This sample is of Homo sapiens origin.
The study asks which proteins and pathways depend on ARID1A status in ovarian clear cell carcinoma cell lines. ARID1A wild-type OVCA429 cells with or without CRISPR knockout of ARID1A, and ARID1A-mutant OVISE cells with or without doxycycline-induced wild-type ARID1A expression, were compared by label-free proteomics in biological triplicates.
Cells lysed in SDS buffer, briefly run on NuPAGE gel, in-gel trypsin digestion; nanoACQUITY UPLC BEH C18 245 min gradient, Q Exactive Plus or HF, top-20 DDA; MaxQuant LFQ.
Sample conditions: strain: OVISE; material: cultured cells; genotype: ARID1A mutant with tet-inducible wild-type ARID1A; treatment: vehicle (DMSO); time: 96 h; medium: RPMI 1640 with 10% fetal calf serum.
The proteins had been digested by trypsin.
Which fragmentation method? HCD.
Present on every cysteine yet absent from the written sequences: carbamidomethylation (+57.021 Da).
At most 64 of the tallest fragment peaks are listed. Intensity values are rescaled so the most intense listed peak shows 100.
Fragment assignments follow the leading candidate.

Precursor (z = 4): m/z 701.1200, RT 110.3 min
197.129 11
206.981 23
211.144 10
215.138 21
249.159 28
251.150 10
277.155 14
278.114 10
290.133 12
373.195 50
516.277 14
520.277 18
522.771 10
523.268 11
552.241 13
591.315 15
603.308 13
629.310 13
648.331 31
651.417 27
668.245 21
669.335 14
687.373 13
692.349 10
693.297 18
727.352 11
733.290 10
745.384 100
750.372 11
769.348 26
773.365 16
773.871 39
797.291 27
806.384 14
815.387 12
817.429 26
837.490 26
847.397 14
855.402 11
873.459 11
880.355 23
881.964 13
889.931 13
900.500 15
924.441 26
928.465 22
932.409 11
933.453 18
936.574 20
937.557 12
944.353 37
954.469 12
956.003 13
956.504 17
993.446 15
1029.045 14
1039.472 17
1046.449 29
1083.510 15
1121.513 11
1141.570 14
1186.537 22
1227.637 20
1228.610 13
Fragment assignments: [(373.20, "y(9)^2+"), (520.28, "y(6)"), (552.24, "internal PSETH"), (591.32, "y(7)"), (648.33, "y(8)"), (651.42, "b(6)"), (745.38, "y(9)"), (837.49, "b(7)"), (873.46, "y(10)"), (889.93, "y(19)^2+"), (924.44, "y(20)-H2O^2+"), (933.45, "y(20)^2+"), (936.57, "b(8)"), (956.00, "b(18)-H2O^2+"), (956.50, "b(18)-NH3^2+"), (1029.05, "b(19)^2+"), (1227.64, "y(14)")]
Top hit: KPLLQAWVSPSETHPVSAQPGAGTGSAK, probability 90%
Molecular formula: C124H197N35O39
Theoretical neutral mass: 2800.4508 Da
Error: +0.0 ppm
Explained intensity: 36%
Cleavages seen: 10 of 27
Protein's organism: Homo sapiens
Precursor neutral mass: 2800.451 Da
Residues whose order the peaks leave open: K1-A6, P10-H14, P15-A18, G23-K28